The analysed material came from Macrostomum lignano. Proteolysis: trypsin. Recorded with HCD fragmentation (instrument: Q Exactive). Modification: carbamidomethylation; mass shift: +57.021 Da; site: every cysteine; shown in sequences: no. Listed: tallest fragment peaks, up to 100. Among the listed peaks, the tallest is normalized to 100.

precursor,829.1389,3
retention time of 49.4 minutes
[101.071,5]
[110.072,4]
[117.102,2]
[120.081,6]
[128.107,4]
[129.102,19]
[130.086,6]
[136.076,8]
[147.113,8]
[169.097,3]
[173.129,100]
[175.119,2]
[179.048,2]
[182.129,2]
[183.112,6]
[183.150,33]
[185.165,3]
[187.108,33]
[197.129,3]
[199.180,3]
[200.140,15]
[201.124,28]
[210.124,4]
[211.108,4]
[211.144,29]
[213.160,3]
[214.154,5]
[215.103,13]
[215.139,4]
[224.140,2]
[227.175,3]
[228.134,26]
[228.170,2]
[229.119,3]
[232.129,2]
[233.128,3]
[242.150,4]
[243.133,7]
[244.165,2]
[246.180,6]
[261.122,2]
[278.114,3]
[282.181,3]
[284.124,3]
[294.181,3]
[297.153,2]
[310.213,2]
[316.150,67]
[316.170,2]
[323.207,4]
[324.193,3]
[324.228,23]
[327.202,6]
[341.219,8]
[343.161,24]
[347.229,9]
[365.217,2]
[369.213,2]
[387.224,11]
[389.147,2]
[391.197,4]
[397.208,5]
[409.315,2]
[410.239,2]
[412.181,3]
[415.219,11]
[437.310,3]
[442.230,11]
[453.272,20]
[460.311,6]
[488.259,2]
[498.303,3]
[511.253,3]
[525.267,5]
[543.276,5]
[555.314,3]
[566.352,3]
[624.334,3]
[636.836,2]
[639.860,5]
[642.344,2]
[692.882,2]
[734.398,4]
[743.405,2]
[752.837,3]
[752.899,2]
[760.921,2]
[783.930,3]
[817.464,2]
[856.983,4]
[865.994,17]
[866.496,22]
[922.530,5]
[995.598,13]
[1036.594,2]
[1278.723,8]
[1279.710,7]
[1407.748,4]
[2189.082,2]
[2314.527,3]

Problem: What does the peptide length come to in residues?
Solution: A total of 22 residues.

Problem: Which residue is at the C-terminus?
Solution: Lysine, written K.

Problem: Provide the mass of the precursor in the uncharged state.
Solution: The m/z less the proton mass (1.00728), all multiplied by 3, is 2484.395 Da.

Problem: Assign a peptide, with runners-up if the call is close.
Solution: SIDVQVLPLLEPADHREIITVK (confidence 99%)

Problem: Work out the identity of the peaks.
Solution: {"101.071": "immonium Q", "110.072": "immonium H", "129.102": "y1-H2O", "130.086": "y1-NH3", "147.113": "y1", "169.097": "internal-PA", "173.129": "a2", "183.112": "b2-H2O", "183.150": "internal-LP-CO", "185.165": "internal-VL-CO", "187.108": "internal-DV-CO", "197.129": "internal-IT-H2O", "199.180": "internal-LL-CO", "200.140": "internal-VQ-CO", "201.124": "b2", "211.144": "internal-LP", "213.160": "internal-VL", "215.103": "internal-DV", "215.139": "internal-IT", "227.175": "internal-LL", "228.134": "internal-VQ", "228.170": "y2-H2O", "229.119": "internal-ID", "243.133": "internal-LE", "246.180": "y2", "284.124": "internal-PAD", "310.213": "internal-VLP", "316.150": "b3", "324.228": "internal-LPL", "327.202": "internal-VQV", "341.219": "internal-QVL", "343.161": "internal-DVQ", "347.229": "y3", "387.224": "a4", "397.208": "b4-H2O", "415.219": "b4", "437.310": "internal-LPLL", "442.230": "internal-DVQV", "453.272": "internal-PLLE", "460.311": "y4", "498.303": "y8++", "525.267": "b5-H2O", "543.276": "b5", "624.334": "b6-H2O", "639.860": "y11++", "642.344": "b6", "760.921": "y13++", "817.464": "y14++", "856.983": "y15-H2O++", "865.994": "y15++", "866.496": "y15++ isotope", "922.530": "y16++", "995.598": "y8", "1278.723": "y11", "1407.748": "y12"}

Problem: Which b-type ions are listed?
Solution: b2, b3, b4, b5 and b6.

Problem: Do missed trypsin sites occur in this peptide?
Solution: 1 missed: after R16.

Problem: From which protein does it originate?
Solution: Ig-like domain-containing protein (A0A1I8I158), residues 544 to 565 (shared; other genes: 3).